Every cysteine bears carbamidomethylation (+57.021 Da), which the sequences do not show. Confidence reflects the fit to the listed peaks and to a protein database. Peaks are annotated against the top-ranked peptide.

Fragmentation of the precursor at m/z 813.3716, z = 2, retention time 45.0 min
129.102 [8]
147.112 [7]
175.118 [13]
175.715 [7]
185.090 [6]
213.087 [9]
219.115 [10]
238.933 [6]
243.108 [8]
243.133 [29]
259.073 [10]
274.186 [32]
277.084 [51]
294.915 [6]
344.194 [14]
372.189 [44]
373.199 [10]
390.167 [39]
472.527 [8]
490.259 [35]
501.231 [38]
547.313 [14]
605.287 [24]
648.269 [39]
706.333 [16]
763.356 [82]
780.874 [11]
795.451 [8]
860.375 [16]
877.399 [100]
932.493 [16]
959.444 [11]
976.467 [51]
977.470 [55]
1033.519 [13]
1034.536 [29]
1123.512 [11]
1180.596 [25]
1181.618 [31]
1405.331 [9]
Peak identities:
ion	m/z
y8	877.399
y7	763.356
y9 13C	977.470
y9	976.467
b3-H2O	372.189
b4-H2O	501.231
y4	490.259
y2	274.186
IE internal	243.133
y5	605.287
y6	706.333
y8-NH3	860.375
y1	175.118
y9-NH3	959.444
First choice: Q[Deamidated]FIEMVNGTDSEVR (prob. 95%)
Mods: deamidation on Q1
Calculated mass: 1624.7403 Da
Explained intensity: 57%
Taxon: Homo sapiens
Residues the ladder does not order: Q1-M5, S11-E12

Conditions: Origin (species): Homo sapiens. Digestion was done with trypsin. MS2 fragmentation method: HCD.